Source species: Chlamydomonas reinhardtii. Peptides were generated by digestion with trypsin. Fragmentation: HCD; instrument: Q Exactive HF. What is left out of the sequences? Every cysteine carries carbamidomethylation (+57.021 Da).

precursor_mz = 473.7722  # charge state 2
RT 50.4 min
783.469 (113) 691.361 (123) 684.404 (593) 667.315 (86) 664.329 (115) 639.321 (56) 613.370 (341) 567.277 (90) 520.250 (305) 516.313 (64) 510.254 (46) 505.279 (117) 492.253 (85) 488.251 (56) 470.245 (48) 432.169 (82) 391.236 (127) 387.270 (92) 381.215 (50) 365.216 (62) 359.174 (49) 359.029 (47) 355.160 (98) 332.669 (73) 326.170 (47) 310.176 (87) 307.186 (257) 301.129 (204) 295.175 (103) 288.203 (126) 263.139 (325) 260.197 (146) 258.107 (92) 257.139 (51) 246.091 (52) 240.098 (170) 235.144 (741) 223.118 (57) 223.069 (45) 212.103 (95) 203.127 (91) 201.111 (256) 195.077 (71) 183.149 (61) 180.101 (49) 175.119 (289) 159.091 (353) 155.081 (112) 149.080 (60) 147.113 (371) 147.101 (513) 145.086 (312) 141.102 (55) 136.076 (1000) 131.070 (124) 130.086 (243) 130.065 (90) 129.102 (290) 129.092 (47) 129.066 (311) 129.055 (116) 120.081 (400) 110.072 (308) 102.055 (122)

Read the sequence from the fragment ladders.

Precursor record: m/z 473.7722 | charge 2+ | neutral mass 945.530 Da.

The y ions, taken from the C-terminus, build up from water plus a proton (19.018):
y1 175.119: +156.101 = R
y2 288.203: +113.084 = L/I
y3 387.270: +99.067 = V
y4 516.313: +129.043 = E
y5 613.370: +97.057 = P
y6 684.404: +71.034 = A
y7 783.469: +99.065 = V
The last y ion falls 163.07 short of MH+, which corresponds to Y

YVAPEVLR matches; calculated mass 945.528 Da. Caveat: nothing in these steps tells L from I.

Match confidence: near certain
Assignments: 175.119 [y1], 288.203 [y2], 387.270 [y3], 516.313 [y4], 613.370 [y5], 307.186 [y5(2+)], 684.404 [y6], 783.469 [y7], 263.139 [b2], 235.144 [a2], 326.170 [int PEV], 102.055 [imm. E], 136.076 [imm. Y]